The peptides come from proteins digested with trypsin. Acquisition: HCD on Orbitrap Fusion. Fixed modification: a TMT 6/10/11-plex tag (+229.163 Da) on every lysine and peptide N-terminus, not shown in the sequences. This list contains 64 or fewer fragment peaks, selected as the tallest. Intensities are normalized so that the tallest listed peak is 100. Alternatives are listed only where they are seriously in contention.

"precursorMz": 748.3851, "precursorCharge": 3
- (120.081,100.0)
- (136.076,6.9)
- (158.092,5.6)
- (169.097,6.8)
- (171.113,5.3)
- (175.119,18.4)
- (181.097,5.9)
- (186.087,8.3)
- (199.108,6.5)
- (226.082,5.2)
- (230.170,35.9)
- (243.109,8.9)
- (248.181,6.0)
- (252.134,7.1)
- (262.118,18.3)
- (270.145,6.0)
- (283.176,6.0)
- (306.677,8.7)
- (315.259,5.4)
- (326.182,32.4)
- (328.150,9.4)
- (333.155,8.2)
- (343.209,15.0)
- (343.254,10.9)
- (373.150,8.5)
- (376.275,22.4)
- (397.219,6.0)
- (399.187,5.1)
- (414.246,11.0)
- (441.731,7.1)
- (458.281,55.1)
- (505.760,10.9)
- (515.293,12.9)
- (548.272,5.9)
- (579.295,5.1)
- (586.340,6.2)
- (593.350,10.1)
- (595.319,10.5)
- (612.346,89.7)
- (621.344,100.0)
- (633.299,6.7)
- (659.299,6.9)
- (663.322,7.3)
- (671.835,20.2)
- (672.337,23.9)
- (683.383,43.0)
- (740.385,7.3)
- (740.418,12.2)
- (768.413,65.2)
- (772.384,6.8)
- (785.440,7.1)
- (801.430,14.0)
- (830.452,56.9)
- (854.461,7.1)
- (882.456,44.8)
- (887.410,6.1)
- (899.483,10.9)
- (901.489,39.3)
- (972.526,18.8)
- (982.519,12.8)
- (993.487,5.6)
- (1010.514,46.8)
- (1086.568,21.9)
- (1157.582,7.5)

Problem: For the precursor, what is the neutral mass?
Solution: Neutral mass: 2242.133 Da; formula: (m/z − 1.00728) × 3.

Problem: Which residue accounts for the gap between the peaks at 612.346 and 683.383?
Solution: The peaks are 71.037 apart, matching alanine (A) with residue mass 71.037.

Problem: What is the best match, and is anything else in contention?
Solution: LDYFNQFNAAFAPTAPAR
How sure: secure
Could also be: -

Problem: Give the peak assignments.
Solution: 120.081 -> imm(F); 136.076 -> imm(Y); 158.092 -> y1-NH3; 169.097 -> internal AP; 171.113 -> internal PT-CO; 175.119 -> y1; 181.097 -> internal PT-H2O; 186.087 -> internal NA; 199.108 -> internal PT; 230.170 -> tag ion; 243.109 -> internal NQ; 252.134 -> internal APT-H2O; 262.118 -> internal FN; 270.145 -> internal APT; 306.677 -> y6²⁺; 315.259 -> a1; 326.182 -> y3-NH3; 333.155 -> internal FNA; 343.209 -> y3; 343.254 -> b1; 397.219 -> y4-NH3; 414.246 -> y4; 458.281 -> b2; 515.293 -> y5; 593.350 -> a3; 595.319 -> y6-NH3; 612.346 -> y6; 621.344 -> b3; 683.383 -> y7; 740.418 -> a4; 768.413 -> b4; 830.452 -> y8; 854.461 -> a5; 882.456 -> b5; 901.489 -> y9; 972.526 -> y10; 982.519 -> a6; 993.487 -> b6-NH3; 1010.514 -> b6; 1086.568 -> y11; 1157.582 -> b7

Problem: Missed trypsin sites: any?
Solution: None were missed.